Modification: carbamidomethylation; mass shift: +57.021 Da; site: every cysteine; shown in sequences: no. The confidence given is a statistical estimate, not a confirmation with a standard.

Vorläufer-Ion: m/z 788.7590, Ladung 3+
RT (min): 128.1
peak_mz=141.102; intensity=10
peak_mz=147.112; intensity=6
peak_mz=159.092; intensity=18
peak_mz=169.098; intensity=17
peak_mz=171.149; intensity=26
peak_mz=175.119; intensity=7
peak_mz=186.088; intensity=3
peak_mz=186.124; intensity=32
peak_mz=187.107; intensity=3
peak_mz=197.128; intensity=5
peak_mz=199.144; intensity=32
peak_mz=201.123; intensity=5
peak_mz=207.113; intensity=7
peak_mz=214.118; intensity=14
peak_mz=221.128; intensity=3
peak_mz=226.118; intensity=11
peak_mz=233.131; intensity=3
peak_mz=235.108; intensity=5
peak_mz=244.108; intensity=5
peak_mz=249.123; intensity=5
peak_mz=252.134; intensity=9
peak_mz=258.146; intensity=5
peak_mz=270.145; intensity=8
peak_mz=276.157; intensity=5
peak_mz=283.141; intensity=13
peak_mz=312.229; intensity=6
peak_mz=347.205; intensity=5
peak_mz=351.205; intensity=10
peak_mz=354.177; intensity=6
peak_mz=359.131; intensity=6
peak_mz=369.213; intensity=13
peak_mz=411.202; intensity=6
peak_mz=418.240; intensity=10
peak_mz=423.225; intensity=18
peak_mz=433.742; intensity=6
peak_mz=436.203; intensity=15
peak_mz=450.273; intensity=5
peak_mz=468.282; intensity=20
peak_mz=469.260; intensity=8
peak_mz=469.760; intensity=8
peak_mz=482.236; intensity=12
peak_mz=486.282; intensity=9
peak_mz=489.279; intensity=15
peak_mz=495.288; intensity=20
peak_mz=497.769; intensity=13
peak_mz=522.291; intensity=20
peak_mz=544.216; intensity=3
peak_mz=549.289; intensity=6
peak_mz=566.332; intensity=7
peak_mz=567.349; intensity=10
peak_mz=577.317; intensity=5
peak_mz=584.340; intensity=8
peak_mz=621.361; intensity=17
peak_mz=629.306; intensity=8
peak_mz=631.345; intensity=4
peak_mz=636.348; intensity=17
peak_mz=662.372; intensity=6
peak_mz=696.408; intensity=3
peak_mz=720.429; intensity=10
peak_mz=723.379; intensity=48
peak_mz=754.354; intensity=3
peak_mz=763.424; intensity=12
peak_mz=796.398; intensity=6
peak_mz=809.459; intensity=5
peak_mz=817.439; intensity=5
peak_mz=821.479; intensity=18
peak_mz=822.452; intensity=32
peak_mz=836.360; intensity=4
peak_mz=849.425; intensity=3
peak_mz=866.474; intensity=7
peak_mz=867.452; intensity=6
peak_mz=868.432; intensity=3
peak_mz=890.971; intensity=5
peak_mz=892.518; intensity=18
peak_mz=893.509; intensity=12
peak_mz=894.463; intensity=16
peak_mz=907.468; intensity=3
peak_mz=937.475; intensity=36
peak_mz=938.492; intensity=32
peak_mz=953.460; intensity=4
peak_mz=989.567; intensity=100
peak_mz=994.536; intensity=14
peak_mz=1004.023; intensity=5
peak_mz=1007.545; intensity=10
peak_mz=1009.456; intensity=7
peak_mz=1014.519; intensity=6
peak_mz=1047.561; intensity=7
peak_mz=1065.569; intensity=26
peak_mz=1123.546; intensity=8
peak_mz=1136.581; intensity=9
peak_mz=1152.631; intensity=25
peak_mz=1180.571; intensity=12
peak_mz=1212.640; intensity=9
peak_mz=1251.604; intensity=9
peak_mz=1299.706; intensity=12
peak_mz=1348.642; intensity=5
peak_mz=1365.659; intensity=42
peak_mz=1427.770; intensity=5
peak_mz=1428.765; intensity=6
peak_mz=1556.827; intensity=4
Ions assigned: 147.112 (y1 +K) | 276.157 (y2 +E) | 423.225 (y3 +F) | 522.291 (y4 +V) | 621.361 (y5 +V) | 720.429 (y6 +V) | 821.479 (y7 +T) | 892.518 (y8 +A) | 989.567 (y9 +P) | 495.288 (y9++) | 1152.631 (y10 +Y) | 1299.706 (y11 +F) | 1427.770 (y13 +GA) | 890.971 (y17++) | 199.144 (b2 +VV) | 312.229 (b3 +L) | 584.340 (b7) | 809.459 (b9 +PQ) | 866.474 (b10 +G) | 994.536 (b12 +AG) | 1065.569 (b13 +A) | 1212.640 (b14 +F) | 258.146 (y2-H2O) | 486.282 (y9-H2O++) | 566.332 (b7-H2O) | 1047.561 (b13-H2O) | 171.149 (a2) | 186.088 (int. GAG) | 252.134 (int. PAT-H2O) | 270.145 (int. PAT) | 283.141 (int. PQG) | 354.177 (int. APQG) | 369.213 (int. PATV) | 411.202 (int. PQGAG) | 468.282 (int. PATVV) | 482.236 (int. PQGAGA) | 567.349 (int. PATVVV) | 1428.765 (y13 iso1)
Proposed sequence: VVLGGSAPQGAGAFYPATVVVFEK
Confidence: 99%
Mods: none
Monoisotopic mass: 2363.2525 Da
Backbone bonds with an ion: 18 of 23
Species: Bdellovibrio bacteriovorus
Residues the ladder does not order: G4-A7, P8-Q9
Another precursor seems to contribute: AYGTMTSAAFGGAGWDVSFAATAR (3+), giving 175.119 (y1) | 235.108 (b2) | 347.205 (y3) | 418.240 (y4) | 489.279 (y5) | 636.348 (y6) | 723.379 (y7) | 822.452 (y8) | 937.475 (y9) | 1180.571 (y11) | 1365.659 (y14)

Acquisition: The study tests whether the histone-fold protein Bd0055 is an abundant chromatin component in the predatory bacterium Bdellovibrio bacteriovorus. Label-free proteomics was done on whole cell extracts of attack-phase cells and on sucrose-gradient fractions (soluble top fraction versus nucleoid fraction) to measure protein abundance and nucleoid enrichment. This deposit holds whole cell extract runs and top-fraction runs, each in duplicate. Conditions of this sample: organism: Bdellovibrio bacteriovorus; material: cells; extract: whole cell extract; method: Q Exactive, HCD, 120 min gradient. The peptides come from proteins digested with trypsin. Spectra were acquired by HCD fragmentation.